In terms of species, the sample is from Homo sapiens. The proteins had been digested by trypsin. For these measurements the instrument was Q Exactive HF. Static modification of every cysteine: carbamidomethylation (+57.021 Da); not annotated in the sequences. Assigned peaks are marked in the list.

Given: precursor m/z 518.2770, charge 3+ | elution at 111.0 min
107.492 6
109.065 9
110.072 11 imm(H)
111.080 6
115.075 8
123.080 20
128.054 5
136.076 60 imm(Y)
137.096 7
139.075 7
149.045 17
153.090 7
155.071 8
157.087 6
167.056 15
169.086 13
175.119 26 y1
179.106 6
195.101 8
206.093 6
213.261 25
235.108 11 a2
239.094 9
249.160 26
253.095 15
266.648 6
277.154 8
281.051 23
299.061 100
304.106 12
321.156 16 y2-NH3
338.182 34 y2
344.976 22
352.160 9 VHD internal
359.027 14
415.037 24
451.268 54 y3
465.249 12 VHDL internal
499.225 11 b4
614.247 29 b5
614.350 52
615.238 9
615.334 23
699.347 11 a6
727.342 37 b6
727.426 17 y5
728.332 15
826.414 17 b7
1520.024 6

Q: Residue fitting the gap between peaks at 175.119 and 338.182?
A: The peaks are 163.063 apart, matching tyrosine (Y) with residue mass 163.063.

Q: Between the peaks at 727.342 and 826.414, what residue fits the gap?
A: Here the gap is 99.072, a match for valine (V) with its residue mass of 99.068.

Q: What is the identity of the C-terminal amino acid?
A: Arginine (R)

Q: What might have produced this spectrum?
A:
- DFVHDLVLYLYR 0.99

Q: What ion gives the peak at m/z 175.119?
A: The ion at m/z 175.119 is y1, corresponding to the last residue (R), charge 1+.